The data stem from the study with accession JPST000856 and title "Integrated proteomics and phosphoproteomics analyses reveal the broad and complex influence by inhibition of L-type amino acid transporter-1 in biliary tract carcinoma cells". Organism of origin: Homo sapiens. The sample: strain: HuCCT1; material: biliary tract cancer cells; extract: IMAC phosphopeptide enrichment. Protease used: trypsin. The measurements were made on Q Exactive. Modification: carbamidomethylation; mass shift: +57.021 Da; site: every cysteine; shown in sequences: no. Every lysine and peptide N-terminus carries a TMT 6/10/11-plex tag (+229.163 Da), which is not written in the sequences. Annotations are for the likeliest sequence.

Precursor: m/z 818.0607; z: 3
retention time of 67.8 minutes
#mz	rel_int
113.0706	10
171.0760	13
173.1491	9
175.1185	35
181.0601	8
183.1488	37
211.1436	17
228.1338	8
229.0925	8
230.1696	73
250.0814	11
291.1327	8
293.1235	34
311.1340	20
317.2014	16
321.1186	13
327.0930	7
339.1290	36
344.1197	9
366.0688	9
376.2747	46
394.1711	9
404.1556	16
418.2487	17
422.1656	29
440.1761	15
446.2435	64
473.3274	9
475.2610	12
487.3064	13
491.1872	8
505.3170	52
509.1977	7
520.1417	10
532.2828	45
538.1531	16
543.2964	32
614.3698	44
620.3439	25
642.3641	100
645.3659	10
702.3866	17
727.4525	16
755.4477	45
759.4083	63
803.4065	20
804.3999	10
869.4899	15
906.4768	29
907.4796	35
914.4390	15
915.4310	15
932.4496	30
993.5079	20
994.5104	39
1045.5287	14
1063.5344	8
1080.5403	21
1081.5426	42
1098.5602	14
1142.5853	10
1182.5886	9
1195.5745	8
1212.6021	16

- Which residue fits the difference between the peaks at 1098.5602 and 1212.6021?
  Measured gap 114.0419 versus residue mass 114.0429: a match to asparagine (N).

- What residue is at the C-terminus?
  K, lysine.

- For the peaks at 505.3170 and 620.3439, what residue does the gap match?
  Delta = 115.0269; match: aspartate (D) (residue mass 115.0269).

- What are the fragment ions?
  y1 (376.2747), y2 (505.3170), y3 (620.3439), b1 (317.2014), b2 (446.2435), b3 (543.2964), b4 (642.3641), b5 (755.4477), b6 (869.4899), b8 (1098.5602), b9 (1212.6021), y2-H2O (487.3064), y5-H3PO4 (803.4065), y6-H3PO4 (932.4496), y7-H3PO4 (1045.5287), y8-H3PO4 (1142.5853), b8-H2O (1080.5403), b8-NH3 (1081.5426), b9-NH3 (1195.5745), a2 (418.2487), a4 (614.3698), a5 (727.4525), internal PL-CO (183.1488), internal PL (211.1436), internal IN (228.1338), internal NN (229.0925), internal NND (344.1197), tag ion (230.1696)

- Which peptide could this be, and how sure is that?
  SEPVINNDNPLES[Phospho]NDEK, 0.99

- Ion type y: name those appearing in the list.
  y1, y2 and y3.

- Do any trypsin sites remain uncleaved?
  None present.

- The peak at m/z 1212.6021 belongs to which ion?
  Peak m/z 1212.6021 -> b9: the first 9 residues (SEPVINNDN), charge 1+.

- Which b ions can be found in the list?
  b1, b2, b3, b4, b5, b6, b8 and b9.